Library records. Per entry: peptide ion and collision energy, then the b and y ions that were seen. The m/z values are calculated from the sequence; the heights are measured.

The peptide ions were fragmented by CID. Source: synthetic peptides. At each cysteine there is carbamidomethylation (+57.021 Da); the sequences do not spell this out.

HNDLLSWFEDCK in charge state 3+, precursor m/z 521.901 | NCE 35
1084.477[2] = y8
1013.484[15] = b8
971.393[109] = y7
884.361[141] = y6
866.416[361] = b7
713.819[8] = y11 2+
709.296[54] = b11 2+
698.281[875] = y5
680.336[425] = b6
629.280[45] = b10 2+
593.304[572] = b5
571.767[165] = b9 2+
551.213[724] = y4
542.742[31] = y8 2+
507.246[750] = b8 2+
486.200[999] = y7 2+
480.220[184] = b4
442.684[539] = y6 2+
433.711[356] = b7 2+
422.170[214] = y3
367.136[32] = b3
349.644[414] = y5 2+
340.672[173] = b6 2+
307.143[103] = y2
297.156[59] = b5 2+
276.110[49] = y4 2+
252.109[11] = b2
240.614[11] = b4 2+
184.072[3] = b3 2+
154.075[1] = y2 2+
147.113[4] = y1

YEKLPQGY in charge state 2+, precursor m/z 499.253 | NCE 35
834.436[110] = y7
816.425[138] = b7
759.404[283] = b6
705.393[999] = y6
631.345[21] = b5
577.298[168] = y5
534.292[279] = b4
464.214[347] = y4
421.208[96] = b3
417.721[22] = y7 2+
408.716[98] = b7 2+
380.205[47] = b6 2+
367.161[21] = y3
353.200[11] = y6 2+
316.176[3] = b5 2+
293.113[376] = b2
239.103[179] = y2
182.081[109] = y1

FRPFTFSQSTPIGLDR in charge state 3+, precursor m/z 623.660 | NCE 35
1199.584[46] = b10
1098.537[24] = b9
1073.559[13] = y10
1011.505[29] = b8
986.527[35] = y9
883.446[33] = b7
861.452[29] = y15 2+
858.468[142] = y8
847.930[47] = b15 2+
796.414[82] = b6
790.417[110] = b14 2+
783.402[71] = y14 2+
771.436[210] = y7
733.875[27] = b13 2+
705.364[112] = b12 2+
670.388[995] = y6
649.346[34] = b5
648.822[33] = b11 2+
600.296[999] = b10 2+
573.336[125] = y5
549.772[199] = b9 2+
548.298[87] = b4
537.283[82] = y10 2+
506.256[198] = b8 2+
493.767[103] = y9 2+
460.251[174] = y4
442.227[62] = b7 2+
429.738[37] = y8 2+
403.230[31] = y3
401.230[17] = b3
398.711[24] = b6 2+
386.222[86] = y7 2+
335.698[206] = y6 2+
325.176[19] = b5 2+
304.177[39] = b2
290.146[40] = y2
287.171[23] = y5 2+
202.119[3] = y3 2+
201.118[15] = b3 2+
175.119[3] = y1

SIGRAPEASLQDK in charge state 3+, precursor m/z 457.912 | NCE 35
887.447[1] = y8
869.448[1] = b9
790.394[2] = y7
782.416[3] = b8
711.378[5] = b7
661.352[17] = y6
642.849[10] = y12 2+
613.312[3] = b12 2+
590.314[18] = y5
586.307[999] = y11 2+
582.336[3] = b6
555.799[5] = b11 2+
503.282[6] = y4
491.769[4] = b10 2+
485.283[4] = b5
479.746[1] = y9 2+
444.227[7] = y8 2+
435.227[8] = b9 2+
414.246[1] = b4
391.711[14] = b8 2+
390.198[7] = y3
356.193[13] = b7 2+
331.179[6] = y6 2+
295.661[4] = y5 2+
291.672[2] = b6 2+
262.140[3] = y2
258.145[1] = b3
252.145[1] = y4 2+
243.145[1] = b5 2+
207.627[1] = b4 2+
201.123[56] = b2
147.113[1] = y1

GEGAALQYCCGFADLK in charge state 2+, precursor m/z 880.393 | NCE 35
1613.672[79] = b15
1573.714[8] = y14
1516.692[4] = y13
1500.588[238] = b14
1445.655[139] = y12
1385.561[95] = b13
1374.618[344] = y11
1314.524[93] = b12
1261.534[659] = y10
1167.456[27] = b11
1133.475[999] = y9
1110.434[52] = b10
970.412[474] = y8
950.404[70] = b9
851.882[6] = y15 2+
810.381[192] = y7
790.373[117] = b8
787.361[127] = y14 2+
758.850[27] = y13 2+
723.331[54] = y12 2+
687.813[56] = y11 2+
650.351[122] = y6
631.271[26] = y10 2+
627.310[103] = b7
593.329[42] = y5
499.251[80] = b6
485.710[2] = y8 2+
446.261[82] = y4
386.167[32] = b5
375.224[68] = y3
315.130[15] = b4
260.197[38] = y2

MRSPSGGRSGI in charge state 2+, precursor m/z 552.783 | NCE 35
973.517[2] = y10
973.463[2] = b10
829.410[2] = b8
817.416[999] = y9
730.384[808] = y8
673.309[104] = b7
633.331[122] = y7
616.287[62] = b6
559.266[34] = b5
546.299[100] = y6
489.278[34] = y5
487.262[411] = y10 2+
487.235[411] = b10 2+
472.234[36] = b4
458.725[105] = b9 2+
432.257[32] = y4
415.208[548] = b8 2+
409.212[62] = y9 2+
375.181[222] = b3
365.696[69] = y8 2+
337.158[8] = b7 2+
317.169[14] = y7 2+
288.149[429] = b2
280.136[1] = b5 2+
276.155[35] = y3
245.143[8] = y5 2+
189.123[25] = y2

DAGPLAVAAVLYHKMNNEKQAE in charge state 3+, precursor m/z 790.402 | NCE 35
1894.948[1] = b18
1603.790[1] = y13
1504.721[1] = y12
1391.637[3] = y11
1278.684[4] = b13
1228.574[9] = y10
1141.625[5] = b12
1127.586[1] = y21 2+
1111.573[49] = b21 2+
1092.068[548] = y20 2+
1076.054[36] = b20 2+
1063.557[402] = y19 2+
1015.030[87] = y18 2+
1012.025[51] = b19 2+
978.562[22] = b11
963.420[40] = y8
958.488[639] = y17 2+
947.978[15] = b18 2+
922.970[999] = y16 2+
883.456[2] = b17 2+
873.436[596] = y15 2+
865.478[53] = b10
837.917[216] = y14 2+
832.380[30] = y7
826.435[11] = b16 2+
802.398[75] = y13 2+
769.413[25] = b15 2+
766.409[27] = b9
752.864[154] = y12 2+
718.337[42] = y6
703.893[53] = b14 2+
696.322[57] = y11 2+
695.372[32] = b8
639.846[19] = b13 2+
624.335[48] = b7
614.791[40] = y10 2+
604.294[8] = y5
546.261[26] = y9 2+
525.267[87] = b6
482.214[5] = y8 2+
475.251[20] = y4
454.230[37] = b5
347.156[8] = y3
341.146[9] = b4
244.093[7] = b3
238.129[1] = y4 2+